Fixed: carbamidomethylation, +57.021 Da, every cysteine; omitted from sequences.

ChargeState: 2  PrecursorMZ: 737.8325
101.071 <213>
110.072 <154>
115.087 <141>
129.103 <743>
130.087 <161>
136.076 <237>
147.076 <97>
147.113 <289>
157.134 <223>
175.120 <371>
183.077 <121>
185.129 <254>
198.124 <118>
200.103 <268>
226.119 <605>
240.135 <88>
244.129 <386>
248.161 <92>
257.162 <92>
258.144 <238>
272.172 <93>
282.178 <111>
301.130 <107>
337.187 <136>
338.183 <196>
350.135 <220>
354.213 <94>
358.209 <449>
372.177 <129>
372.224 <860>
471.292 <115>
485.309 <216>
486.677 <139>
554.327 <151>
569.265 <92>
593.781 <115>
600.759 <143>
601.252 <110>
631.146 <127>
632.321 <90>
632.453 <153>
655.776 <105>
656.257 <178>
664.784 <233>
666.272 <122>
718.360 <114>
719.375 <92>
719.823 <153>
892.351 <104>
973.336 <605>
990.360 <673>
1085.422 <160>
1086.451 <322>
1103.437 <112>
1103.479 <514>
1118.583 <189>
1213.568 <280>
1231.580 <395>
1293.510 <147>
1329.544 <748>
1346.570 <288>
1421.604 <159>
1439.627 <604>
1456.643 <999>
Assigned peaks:
- 372.224: y3
- 129.103: y1-H2O
- 990.360: b9
- 973.336: b9-NH3
- 1231.580: y11
- 147.113: y1
- 1213.568: y11-H2O
- 258.144: y2-NH3
- 664.784: b12 2+
- 485.309: y4
- 101.071: a1
- 338.183: internal SLH
- 656.257: b12-NH3 2+
- 130.087: y1-NH3
- 1085.422: b10-H2O
- 110.072: imm H
- 600.759: b11 2+
- 486.677: b9-H2O 2+
- 1103.437: b10
- 655.776: b12-H2O 2+
- 354.213: y3-H2O
- 257.162: y2-H2O
Best hit: QDAQSLHGDIPQK, carrying a calcium ion in place of two protons (+37.947 Da) at an undetermined site - low, 40%

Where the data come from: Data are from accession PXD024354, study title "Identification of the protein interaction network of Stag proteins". In terms of species, the sample is from Homo sapiens. The study maps chromatin-bound STAG1 (SA1) interaction partners in HCT116 cells with and without acute auxin-induced RAD21 (cohesin) degradation. SA1 immunoprecipitations from untreated, auxin-treated, control siRNA and SA1 siRNA cells, plus IgG mock pulldowns, were compared by label-free quantification in three biological replicates. The sample: strain: HCT116 RAD21-mAID-mClover OsTIR1; material: chromatin-bound protein immunoprecipitate. Digestion enzyme: trypsin. Tandem mass spectra were obtained on Q Exactive. The peak lists were processed by MaxQuant, which moves fragments of known charge to their 1+ m/z.